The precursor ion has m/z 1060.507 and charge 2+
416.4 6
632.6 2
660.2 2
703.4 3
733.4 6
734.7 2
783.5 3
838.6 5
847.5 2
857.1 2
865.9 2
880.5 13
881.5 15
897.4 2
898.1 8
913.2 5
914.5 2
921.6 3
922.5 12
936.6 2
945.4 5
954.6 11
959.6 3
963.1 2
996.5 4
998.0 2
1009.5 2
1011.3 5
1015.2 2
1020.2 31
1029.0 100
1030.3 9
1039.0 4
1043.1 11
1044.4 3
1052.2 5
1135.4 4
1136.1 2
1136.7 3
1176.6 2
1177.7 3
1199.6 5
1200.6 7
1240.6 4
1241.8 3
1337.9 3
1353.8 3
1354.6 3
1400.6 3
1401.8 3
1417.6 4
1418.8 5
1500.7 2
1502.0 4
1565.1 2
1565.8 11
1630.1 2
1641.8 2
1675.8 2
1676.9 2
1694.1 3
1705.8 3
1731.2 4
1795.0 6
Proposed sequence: NVLTQFW(diox)GM(ox)DFTTDKLR (weak, 40%); anything else (weak, 60%)
Precursor neutral mass: 2118.999 Da
Peak labels: 416.4 is y3 | 703.4 is b6 | 733.4 is y6 | 880.5 is y7 | 897.4 is y14^2+ | 1199.6 is y10 | 1240.6 is b10 | 1400.6 is y11-NH3 | 1417.6 is y11 | 1675.8 is y13-NH3 | 1676.9 is y13-NH3 M+1

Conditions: The specimen is from Arabidopsis thaliana. Conditions of this sample: material: plasma membrane fraction, GFP-trap co-immunoprecipitate. Enzyme: trypsin. Acquisition: CID on LTQ Orbitrap Elite. Fragment masses are of low resolution, good to about 0.5 m/z.